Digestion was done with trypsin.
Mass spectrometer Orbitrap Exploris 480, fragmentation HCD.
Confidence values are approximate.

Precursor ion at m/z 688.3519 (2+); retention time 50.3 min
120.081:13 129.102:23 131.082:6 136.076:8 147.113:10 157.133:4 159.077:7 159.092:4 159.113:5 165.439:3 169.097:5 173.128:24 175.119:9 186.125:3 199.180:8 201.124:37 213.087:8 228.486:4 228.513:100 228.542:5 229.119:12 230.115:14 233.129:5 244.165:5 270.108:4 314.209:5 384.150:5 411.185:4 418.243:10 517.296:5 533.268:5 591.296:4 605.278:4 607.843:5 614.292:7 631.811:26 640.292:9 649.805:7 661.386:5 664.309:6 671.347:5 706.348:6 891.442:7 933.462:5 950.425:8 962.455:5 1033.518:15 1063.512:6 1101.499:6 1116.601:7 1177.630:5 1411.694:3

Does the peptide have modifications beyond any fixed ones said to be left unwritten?
Yes, it is modified: deamidation on N10.

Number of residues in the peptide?
Length: 14 residues.

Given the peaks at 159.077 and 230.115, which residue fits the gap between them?
Delta = 71.038; match: alanine (A) (residue mass 71.037).

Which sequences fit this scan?
SAALAANLMN[Deamidated]SGVR 0.98

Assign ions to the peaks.
mz,ion
131.082,a2
159.077,b2
175.119,y1
230.115,b3
418.243,y4
533.268,y5
664.309,y6
891.442,y8
1033.518,y10

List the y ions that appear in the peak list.
y1, y4, y5, y6, y8 and y10.

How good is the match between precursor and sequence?
That is an error of -2.4 ppm, since the calculated m/z is 688.3536.